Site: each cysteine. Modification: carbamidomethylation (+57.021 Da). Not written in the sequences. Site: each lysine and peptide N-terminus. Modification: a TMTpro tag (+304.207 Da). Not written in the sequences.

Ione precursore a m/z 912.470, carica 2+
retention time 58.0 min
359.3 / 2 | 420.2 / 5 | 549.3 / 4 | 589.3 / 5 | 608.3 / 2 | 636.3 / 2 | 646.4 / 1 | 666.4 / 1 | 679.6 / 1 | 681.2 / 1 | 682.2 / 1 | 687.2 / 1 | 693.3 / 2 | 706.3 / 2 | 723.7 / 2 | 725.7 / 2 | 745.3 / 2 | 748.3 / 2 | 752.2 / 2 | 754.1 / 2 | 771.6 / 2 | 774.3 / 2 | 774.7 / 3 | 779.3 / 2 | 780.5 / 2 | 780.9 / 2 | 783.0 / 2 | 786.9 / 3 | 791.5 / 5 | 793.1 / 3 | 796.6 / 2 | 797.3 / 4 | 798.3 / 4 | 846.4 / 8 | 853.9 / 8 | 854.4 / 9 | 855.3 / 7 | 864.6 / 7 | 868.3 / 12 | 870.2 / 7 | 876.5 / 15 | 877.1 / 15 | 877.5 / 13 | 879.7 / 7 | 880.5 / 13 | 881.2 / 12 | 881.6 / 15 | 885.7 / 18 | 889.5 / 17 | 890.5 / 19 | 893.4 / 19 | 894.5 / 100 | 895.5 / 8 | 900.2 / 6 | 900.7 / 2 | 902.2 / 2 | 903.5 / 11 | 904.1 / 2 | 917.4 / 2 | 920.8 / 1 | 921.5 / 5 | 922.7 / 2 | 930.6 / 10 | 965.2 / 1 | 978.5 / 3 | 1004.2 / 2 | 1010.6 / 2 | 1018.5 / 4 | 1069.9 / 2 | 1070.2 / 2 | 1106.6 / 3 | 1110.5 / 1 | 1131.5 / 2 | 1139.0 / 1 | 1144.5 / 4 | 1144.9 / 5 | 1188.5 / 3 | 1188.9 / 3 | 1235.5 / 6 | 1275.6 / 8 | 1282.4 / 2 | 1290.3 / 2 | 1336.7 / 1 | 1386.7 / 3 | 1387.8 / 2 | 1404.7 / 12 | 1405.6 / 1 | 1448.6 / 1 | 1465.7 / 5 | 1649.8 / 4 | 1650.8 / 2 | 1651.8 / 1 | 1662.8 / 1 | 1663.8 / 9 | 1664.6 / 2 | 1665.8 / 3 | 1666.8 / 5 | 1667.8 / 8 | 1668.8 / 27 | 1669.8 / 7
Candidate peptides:
  DESGLTAQETEALR | very high
Modifications: only the fixed ones; Elemental formula: C69[13C]7H127N19[15N]2O30; Monoisotopic mass: 1822.9233 Da; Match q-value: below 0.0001; Source protein: Erythropoiesis-stimulating protein (KY5_0477c, A0A291Q1X6); Protein positions: 279-292; Neutral mass: 1822.925 Da; Stretches of unproven order: T6-A7, T10-E11, A12-L13
Peak assignments:
y3: 359.3
b1: 420.2
b2: 549.3
y5: 589.3
b3: 636.3
y7: 846.4
b6-H2O: 889.5
b6-NH3: 890.5
prec-H2O^2: 903.5
b7: 978.5
y9: 1018.5
b8: 1106.6
y10: 1131.5
y11: 1188.5
b9: 1235.5
y12: 1275.6
y13-H2O: 1386.7
y13-H2O+i: 1387.8
y13: 1404.7
y13+i: 1405.6
b11: 1465.7
b13: 1649.8
b13+i: 1650.8

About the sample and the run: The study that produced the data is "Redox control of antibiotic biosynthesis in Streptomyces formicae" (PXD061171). The biological source of the sample is Streptomyces formicae. Digestion: trypsin. Acquisition details: instrument Orbitrap Eclipse, fragmentation CID. Fragment m/z values are accurate only to about 0.5.